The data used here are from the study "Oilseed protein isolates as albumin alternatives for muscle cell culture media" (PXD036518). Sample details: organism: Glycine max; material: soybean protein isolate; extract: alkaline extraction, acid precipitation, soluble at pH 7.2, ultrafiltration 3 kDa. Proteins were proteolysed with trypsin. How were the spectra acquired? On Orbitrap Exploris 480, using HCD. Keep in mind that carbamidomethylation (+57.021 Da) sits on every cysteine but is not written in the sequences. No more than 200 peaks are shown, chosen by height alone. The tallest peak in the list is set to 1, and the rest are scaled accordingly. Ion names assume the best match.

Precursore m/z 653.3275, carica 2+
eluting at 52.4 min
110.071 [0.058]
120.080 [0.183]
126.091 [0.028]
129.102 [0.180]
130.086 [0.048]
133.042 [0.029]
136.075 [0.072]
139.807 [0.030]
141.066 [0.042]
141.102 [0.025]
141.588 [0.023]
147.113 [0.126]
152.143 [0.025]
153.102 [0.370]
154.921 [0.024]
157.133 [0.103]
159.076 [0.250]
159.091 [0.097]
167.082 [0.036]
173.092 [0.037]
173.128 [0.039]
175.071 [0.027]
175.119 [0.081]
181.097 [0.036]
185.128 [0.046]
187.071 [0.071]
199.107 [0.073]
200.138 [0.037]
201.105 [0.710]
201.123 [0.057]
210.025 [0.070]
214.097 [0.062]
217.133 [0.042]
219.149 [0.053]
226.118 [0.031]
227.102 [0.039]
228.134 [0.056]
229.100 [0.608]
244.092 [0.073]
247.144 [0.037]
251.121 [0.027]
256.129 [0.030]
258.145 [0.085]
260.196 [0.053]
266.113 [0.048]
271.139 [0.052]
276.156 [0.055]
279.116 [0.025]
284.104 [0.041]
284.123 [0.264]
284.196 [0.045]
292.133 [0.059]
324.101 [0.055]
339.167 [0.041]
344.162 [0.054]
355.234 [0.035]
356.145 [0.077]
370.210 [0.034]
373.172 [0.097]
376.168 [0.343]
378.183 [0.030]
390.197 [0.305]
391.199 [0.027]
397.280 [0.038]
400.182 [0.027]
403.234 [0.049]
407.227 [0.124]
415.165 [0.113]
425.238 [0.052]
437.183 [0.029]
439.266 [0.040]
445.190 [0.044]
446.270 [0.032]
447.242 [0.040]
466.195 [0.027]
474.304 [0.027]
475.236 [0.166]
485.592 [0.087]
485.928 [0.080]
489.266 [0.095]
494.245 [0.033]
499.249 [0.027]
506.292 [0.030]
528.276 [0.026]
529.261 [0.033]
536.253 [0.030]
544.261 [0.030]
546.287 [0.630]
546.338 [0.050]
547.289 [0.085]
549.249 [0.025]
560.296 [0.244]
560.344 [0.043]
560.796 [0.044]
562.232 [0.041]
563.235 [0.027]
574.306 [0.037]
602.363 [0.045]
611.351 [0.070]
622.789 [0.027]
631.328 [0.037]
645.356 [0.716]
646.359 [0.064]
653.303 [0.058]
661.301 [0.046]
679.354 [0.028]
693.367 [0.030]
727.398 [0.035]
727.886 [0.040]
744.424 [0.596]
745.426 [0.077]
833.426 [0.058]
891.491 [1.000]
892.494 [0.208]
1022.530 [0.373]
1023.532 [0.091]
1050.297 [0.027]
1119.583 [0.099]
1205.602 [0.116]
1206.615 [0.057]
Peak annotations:
  891.491 y8
  645.356 y6
  201.105 internal-PM-CO
  546.287 y5
  229.100 internal-PM
  744.424 y7
  1022.530 y9
  376.168 internal-PMF
  390.197 y3
  284.123 b3
  159.076 a2
  560.296 y10^2
  892.494 y8 iso1
  120.080 imm(F)
  129.102 y1-H2O
  475.236 internal-PMFV
  147.113 y1
  415.165 b4
  1119.583 y10
  373.172 y3-NH3
  489.266 y4
  1023.532 y9 iso1
  258.145 y2-H2O
  547.289 y5 iso1
  745.426 y7 iso1
  244.092 internal-NE
  187.071 b2
  646.359 y6 iso1
  276.156 y2
  219.149 internal-FV-CO
  271.139 internal-GVN
  403.234 internal-FVVG
  266.113 b3-H2O
  130.086 y1-NH3
  661.301 b6
  560.796 y10^2 iso1
  562.232 b5
  631.328 internal-PMFVVG
  574.306 internal-PMFVV
  247.144 internal-FV
  355.234 internal-VVGV
  727.398 y7-NH3
  370.210 internal-VGVN
  529.261 y5-NH3
  378.183 internal-MFV
  256.129 a3
  251.121 internal-MF-CO
  563.235 b5 iso1
  400.182 internal-GVNE
  391.199 y3 iso1
  528.276 y5-H2O
  279.116 internal-MF
Ranking:
- DAPMFVVGVNEK | very strong
Calculated mass: 1304.6435 Da
Error: -2.3 ppm
Matched intensity: 71%
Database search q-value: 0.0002
Precursor neutral mass: 1304.640 Da